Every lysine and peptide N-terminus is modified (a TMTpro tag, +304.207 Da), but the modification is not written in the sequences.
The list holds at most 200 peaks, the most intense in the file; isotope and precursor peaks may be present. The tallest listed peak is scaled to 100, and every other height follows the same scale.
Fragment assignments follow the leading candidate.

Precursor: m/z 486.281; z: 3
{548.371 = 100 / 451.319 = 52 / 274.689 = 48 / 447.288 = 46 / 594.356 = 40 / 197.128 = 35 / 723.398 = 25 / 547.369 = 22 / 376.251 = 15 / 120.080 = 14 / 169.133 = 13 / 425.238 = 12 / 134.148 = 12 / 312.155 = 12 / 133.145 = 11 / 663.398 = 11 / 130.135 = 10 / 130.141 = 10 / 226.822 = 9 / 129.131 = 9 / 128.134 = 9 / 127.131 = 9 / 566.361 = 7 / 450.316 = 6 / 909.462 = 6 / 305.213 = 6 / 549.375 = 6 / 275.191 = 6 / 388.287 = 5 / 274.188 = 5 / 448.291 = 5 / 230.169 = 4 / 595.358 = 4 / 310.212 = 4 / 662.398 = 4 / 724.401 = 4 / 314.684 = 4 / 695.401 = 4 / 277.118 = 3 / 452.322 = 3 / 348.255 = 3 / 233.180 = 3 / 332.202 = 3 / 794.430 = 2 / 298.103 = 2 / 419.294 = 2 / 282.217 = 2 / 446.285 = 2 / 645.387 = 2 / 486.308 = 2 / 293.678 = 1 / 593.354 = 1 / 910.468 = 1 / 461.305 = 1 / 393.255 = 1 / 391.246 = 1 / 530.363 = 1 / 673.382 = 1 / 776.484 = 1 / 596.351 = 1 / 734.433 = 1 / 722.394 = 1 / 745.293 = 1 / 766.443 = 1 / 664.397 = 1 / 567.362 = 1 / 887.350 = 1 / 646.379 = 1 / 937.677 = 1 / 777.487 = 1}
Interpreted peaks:
  120.080 immonium F
  127.131 reporter ion
  128.134 reporter ion
  129.131 reporter ion
  130.135 reporter ion
  130.141 reporter ion
  133.145 reporter ion
  134.148 reporter ion
  274.689 y(2)^2
  275.191 y(2)^2 iso1
  277.118 FE internal
  305.213 cleaved tag
  332.202 y(3)^2
  348.255 a(1)
  376.251 b(1)
  419.294 a(2)
  447.288 b(2)
  448.291 b(2) iso1
  451.319 y(1)
  452.322 y(1) iso1
  530.363 y(2)-H2O
  548.371 y(2)
  549.375 y(2) iso1
  566.361 a(3)
  567.362 a(3) iso1
  594.356 b(3)
  595.358 b(3) iso1
  645.387 y(3)-H2O
  663.398 y(3)
  664.397 y(3) iso1
  695.401 a(4)
  723.398 b(4)
  724.401 b(4) iso1
  734.433 y(4)
  766.443 a(5)
  794.430 b(5)
  909.462 b(6)
  910.468 b(6) iso1
Best candidate: AAFEADPK - almost certain, 99%
Theoretical neutral mass: 1455.8219 Da
Explained intensity: 76%
Bonds covered: 7 of 7
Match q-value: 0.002
From protein: Uncharacterized protein (Bd0075, Q6MRK3)
Stretches of unproven order: none

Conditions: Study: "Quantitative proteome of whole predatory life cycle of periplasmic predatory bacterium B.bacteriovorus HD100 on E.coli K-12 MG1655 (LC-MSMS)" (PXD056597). The sample comes from Bdellovibrio bacteriovorus HD100. Experimental condition: strain: HD100 and K-12 MG1655; material: cell pellet; genotype: wild type; medium: Ca/HEPES buffer. Proteolysis was carried out with trypsin. Instrument for these spectra: Orbitrap Fusion Lumos.